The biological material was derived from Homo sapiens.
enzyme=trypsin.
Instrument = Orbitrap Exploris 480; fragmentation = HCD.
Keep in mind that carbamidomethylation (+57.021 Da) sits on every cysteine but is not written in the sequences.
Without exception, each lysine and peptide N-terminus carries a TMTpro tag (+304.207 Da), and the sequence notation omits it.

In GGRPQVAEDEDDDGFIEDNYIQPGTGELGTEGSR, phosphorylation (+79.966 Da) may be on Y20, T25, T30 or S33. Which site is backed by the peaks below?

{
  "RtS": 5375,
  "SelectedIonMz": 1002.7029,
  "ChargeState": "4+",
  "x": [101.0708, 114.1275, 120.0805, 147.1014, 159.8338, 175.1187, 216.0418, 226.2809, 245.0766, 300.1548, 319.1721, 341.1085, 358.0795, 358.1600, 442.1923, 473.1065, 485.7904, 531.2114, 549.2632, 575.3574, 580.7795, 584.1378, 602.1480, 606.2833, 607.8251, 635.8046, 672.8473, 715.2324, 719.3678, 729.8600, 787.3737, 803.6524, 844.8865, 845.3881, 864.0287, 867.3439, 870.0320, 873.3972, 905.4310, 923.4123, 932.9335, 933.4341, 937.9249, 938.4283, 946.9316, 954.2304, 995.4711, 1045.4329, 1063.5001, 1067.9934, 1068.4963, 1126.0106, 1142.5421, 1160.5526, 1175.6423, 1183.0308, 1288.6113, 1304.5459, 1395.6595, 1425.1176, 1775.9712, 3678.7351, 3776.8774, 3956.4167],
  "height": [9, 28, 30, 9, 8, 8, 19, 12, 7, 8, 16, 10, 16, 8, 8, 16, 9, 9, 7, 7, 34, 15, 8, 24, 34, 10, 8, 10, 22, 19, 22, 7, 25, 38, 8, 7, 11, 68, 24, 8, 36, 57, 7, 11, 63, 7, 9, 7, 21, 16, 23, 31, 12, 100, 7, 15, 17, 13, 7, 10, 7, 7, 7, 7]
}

Site = Y20; peptide = GGRPQVAEDEDDDGFIEDNY(ph)IQPGTGELGTEGSR. y12 2+ at 580.7795, y11 at 1063.5001 and y12 at 1160.5526 can be matched with the modification on Y20, but not with it on T25. The site that agrees with y12 2+ at 580.7795, y6 at 606.2833 and y12 at 1160.5526 is Y20 and not T30. The ion evidence from y12 2+ at 580.7795, y6 at 606.2833 and y12 at 1160.5526 matches a modified Y20 and not a modification on S33.

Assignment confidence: secure, 99%
Annotation:
* 101.0708 = immonium Q
* 120.0805 = immonium F
* 175.1187 = y1
* 216.0418 = immonium Y(ph)
* 245.0766 = int. ED
* 300.1548 = int. VAE
* 319.1721 = y3
* 358.0795 = int. NY(ph)
* 358.1600 = int. IED
* 442.1923 = int. PGTGE
* 473.1065 = int. DNY(ph)
* 485.7904 = b7 2+
* 549.2632 = y5
* 575.3574 = b3
* 580.7795 = y12 2+
* 602.1480 = int. EDNY(ph)
* 606.2833 = y6
* 607.8251 = b9 2+
* 635.8046 = y13-H2O 2+
* 719.3678 = y7
* 729.8600 = b11 2+
* 787.3737 = b12 2+
* 844.8865 = b13 2+
* 845.3881 = b13 2+ isotope
* 873.3972 = b14 2+
* 905.4310 = y9
* 937.9249 = b15-H2O 2+
* 938.4283 = b15-H2O 2+ isotope
* 946.9316 = b15 2+
* 1063.5001 = y11
* 1067.9934 = b17 2+
* 1068.4963 = b17 2+ isotope
* 1142.5421 = y12-H2O
* 1160.5526 = y12
* 1288.6113 = y13